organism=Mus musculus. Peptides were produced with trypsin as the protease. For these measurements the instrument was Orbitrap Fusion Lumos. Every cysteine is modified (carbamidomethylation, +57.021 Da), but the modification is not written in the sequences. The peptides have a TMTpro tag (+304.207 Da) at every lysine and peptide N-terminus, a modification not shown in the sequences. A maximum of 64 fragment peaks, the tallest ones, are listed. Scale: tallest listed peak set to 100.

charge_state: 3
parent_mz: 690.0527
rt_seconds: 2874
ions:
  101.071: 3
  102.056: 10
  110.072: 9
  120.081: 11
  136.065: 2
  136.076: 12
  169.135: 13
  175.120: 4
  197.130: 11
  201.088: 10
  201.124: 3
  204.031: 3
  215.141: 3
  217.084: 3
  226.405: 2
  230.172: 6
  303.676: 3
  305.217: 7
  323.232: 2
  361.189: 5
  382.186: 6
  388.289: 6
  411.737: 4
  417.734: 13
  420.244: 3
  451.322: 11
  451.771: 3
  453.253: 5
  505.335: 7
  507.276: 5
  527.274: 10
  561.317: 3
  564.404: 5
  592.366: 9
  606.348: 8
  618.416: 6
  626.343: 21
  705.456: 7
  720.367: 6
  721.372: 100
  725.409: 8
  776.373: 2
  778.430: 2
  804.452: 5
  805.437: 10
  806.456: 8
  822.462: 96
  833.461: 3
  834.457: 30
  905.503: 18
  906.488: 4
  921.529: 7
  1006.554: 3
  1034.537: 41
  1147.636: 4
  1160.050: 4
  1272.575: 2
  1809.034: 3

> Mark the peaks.
- immonium E, 102.056
- immonium H, 110.072
- VP-CO internal, 169.135
- y1, 175.120
- VP internal, 197.130
- AE internal, 201.088
- intact tag, 305.217
- y3-NH3, 382.186
- y8(2+), 411.737
- b1, 420.244
- b2, 507.276
- y5, 527.274
- PVVGAH internal, 561.317
- b3, 606.348
- y6, 626.343
- b4, 721.372
- y7, 725.409
- y8-H2O, 804.452
- y8-NH3, 805.437
- y8, 822.462
- b5, 834.457
- b6, 905.503
- y9, 921.529
- b7, 1034.537
- b8, 1147.636

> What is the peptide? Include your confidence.
DSVDLAELVPVVGAHSR
Conf.: 99%
Other contenders: none

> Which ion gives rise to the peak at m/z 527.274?
The peak at m/z 527.274 is assigned to y5, which represents the last 5 residues (GAHSR), charge 1+.